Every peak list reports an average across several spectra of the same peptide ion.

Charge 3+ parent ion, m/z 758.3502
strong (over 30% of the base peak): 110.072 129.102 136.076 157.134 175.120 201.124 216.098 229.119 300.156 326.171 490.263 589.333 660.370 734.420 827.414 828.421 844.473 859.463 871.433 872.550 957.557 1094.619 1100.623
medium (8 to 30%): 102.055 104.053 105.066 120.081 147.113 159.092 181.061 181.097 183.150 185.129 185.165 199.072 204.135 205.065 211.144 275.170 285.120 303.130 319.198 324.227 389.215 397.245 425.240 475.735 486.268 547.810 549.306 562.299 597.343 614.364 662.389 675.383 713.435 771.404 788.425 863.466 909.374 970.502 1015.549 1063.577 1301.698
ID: AIYC[Carbamidomethyl]ANDTMAM[Oxidation]GVAQAVTNAGK
Conf.: 65%
Lower-ranked matches: AIYC[Carbamidomethyl]ANDTM[Oxidation]AMGVAQAVTNAGK 30%
The doubt is over which residue is modified.
Ion assignments (best match):
147.113: y1
204.135: y2
275.170: y3
389.215: y4
490.263: y5
589.333: y6
660.370: y7
788.425: y8
859.463: y9
1015.549: y11
185.129: b2
909.374: b8
129.102: y1-H2O
771.404: y8-NH3
157.134: a2
104.053: immonium M
136.076: immonium Y

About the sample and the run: The origin of the sample is Escherichia coli. Method used for fragmentation: HCD.